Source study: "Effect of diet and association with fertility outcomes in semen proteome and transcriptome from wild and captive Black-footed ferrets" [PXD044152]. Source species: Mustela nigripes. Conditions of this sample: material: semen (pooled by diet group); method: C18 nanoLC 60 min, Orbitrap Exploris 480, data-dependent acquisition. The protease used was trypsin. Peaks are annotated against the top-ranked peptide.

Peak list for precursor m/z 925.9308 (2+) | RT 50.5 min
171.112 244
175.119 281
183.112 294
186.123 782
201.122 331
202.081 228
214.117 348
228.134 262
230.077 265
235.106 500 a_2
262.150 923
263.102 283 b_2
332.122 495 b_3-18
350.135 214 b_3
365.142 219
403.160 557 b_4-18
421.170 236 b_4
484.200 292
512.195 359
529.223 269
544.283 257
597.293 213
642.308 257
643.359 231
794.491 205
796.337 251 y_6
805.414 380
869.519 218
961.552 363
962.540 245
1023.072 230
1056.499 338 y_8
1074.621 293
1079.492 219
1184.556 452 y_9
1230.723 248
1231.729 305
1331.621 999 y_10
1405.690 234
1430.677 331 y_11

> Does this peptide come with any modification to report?
No, there is none to report.

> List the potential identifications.
#1 DFSAVFQFLREEESF (0.99)

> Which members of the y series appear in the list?
y6, y8, y9, y10 and y11.

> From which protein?
3-hydroxyisobutyrate dehydrogenase (HIBADH, M3Y0H2, Mustela putorius), residues 322 to 336.

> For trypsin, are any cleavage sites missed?
Missed sites: 1, after R10.